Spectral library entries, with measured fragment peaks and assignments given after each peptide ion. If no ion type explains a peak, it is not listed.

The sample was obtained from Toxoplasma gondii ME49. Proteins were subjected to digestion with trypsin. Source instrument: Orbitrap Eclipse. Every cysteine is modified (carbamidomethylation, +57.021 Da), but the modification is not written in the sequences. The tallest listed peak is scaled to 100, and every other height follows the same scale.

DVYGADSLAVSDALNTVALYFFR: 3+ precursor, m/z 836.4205
<peaks>
* 120.0804 -> 17 <imm. F>
* 136.0755 -> 44 <imm. Y>
* 171.1133 -> 7 <int AV>
* 175.1187 -> 11 <y1>
* 187.1076 -> 39 <a2>
* 201.1240 -> 6 <int SL>
* 215.1023 -> 15 <b2>
* 221.0910 -> 11 <int YG>
* 228.1337 -> 7 <int LN>
* 292.1301 -> 8 <int YGA>
* 322.1865 -> 10 <y2>
* 378.1639 -> 9 <b3>
* 407.1562 -> 19 <int YGAD>
* 435.1858 -> 7 <b4>
* 452.2274 -> 8 <y3-NH3>
* 469.2547 -> 27 <y3>
* 632.3222 -> 36 <y4>
* 745.4064 -> 33 <y5>
* 816.4402 -> 100 <y6>
* 892.4205 -> 24 <b9>
* 915.5126 -> 39 <y7>
* 1016.5524 -> 24 <y8>
* 1028.5354 -> 8 <y19-NH3(2+)>
* 1112.6040 -> 35 <y9-H2O>
* 1113.5839 -> 21 <y9-NH3>
* 1130.5992 -> 49 <y9>
* 1226.6559 -> 8 <y10-NH3>
* 1243.6842 -> 16 <y10>
* 1297.6799 -> 10 <y11-NH3>
* 1516.7856 -> 21 <y13>
* 1615.8237 -> 8 <y14>
</peaks>
Confidence: very strong, 99%

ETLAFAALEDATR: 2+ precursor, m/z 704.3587
<peaks>
* 120.0803 -> 34 <imm. F>
* 157.1322 -> 7 <int LA-CO>
* 175.1185 -> 20 <y1>
* 185.1281 -> 7 <int LA>
* 213.0867 -> 27 <b2-H2O>
* 215.1369 -> 7 <int TL>
* 231.0973 -> 13 <b2>
* 314.1707 -> 10 <int ALE>
* 326.1718 -> 31 <b3-H2O>
* 344.1838 -> 8 <b3>
* 347.2067 -> 13 <y3>
* 397.2108 -> 18 <b4-H2O>
* 591.2715 -> 15 <y5>
* 775.3942 -> 50 <y7>
* 846.4323 -> 100 <y8>
* 993.5018 -> 86 <y9>
* 1064.5392 -> 48 <y10>
* 1177.6185 -> 14 <y11>
</peaks>
Confidence: very strong, 99%

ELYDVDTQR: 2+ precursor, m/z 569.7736
<peaks>
* 86.0961 -> 16 <imm. L/I>
* 101.0702 -> 5 <imm. Q>
* 136.0754 -> 72 <imm. Y>
* 175.1191 -> 13 <y1>
* 215.1390 -> 71 <a2>
* 225.1241 -> 8 <b2-H2O>
* 243.1347 -> 21 <b2>
* 279.0983 -> 26 <int YD>
* 388.1861 -> 11 <b3-H2O>
* 404.2258 -> 33 <y3>
* 519.2535 -> 54 <y4>
* 618.3217 -> 60 <y5>
* 733.3495 -> 90 <y6>
* 896.4186 -> 100 <y7>
</peaks>
Confidence: very strong, 99%

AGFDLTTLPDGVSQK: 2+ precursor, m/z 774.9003
<peaks>
* 101.0706 -> 8 <a2>
* 120.0804 -> 54 <imm. F>
* 129.1018 -> 16 <y1-H2O>
* 276.1342 -> 11 <b3>
* 320.1259 -> 20 <int GFD>
* 362.2029 -> 27 <y3>
* 391.1599 -> 21 <b4>
* 518.2947 -> 28 <y5>
* 730.3741 -> 100 <y7>
* 843.4639 -> 26 <y8>
* 944.5075 -> 28 <y9>
* 1045.5553 -> 31 <y10>
* 1070.5265 -> 12 <b11-H2O>
</peaks>
Confidence: very strong, 99%